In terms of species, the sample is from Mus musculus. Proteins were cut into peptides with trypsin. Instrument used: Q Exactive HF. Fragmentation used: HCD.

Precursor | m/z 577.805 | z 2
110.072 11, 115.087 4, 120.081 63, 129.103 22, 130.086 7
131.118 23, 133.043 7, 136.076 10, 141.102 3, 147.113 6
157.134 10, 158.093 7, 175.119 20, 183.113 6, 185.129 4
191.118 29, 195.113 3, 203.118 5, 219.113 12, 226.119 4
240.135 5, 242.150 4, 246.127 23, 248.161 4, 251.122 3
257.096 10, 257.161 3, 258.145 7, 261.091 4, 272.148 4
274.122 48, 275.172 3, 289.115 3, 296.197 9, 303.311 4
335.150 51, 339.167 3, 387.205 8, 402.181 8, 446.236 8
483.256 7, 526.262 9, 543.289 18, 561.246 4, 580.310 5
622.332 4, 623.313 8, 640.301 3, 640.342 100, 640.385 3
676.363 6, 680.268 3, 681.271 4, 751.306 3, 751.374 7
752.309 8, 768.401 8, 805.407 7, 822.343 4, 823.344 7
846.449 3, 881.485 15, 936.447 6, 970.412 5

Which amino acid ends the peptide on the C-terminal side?
Arginine, written R.

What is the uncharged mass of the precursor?
1153.595 Da = 2 × (m/z − 1.00728).

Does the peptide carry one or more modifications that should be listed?
Yes, it carries carbamidomethylation on C2.

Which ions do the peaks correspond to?
133.043 -> imm. C(cam), 158.093 -> y1-17, 175.119 -> y1, 195.113 -> int PP, 226.119 -> int QP, 242.150 -> int LQ, 246.127 -> a2, 272.148 -> y5(2+), 274.122 -> b2, 387.205 -> b3, 402.181 -> int C[Carbamidomethyl]LQ, 446.236 -> y4, 526.262 -> y5-17, 543.289 -> y5, 622.332 -> y6-18, 623.313 -> y6-17, 640.342 -> y6, 751.374 -> y7-17, 768.401 -> y7, 881.485 -> y8

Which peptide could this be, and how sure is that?
IC[Carbamidomethyl]LQPPPSSR
P(correct): 0.99

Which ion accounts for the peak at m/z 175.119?
The ion at m/z 175.119 is y1, corresponding to the last residue (R), charge 1+.

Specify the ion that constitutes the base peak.
Assignment for m/z 640.342: y6, i.e. the last 6 residues (PPPSSR), charge 1+.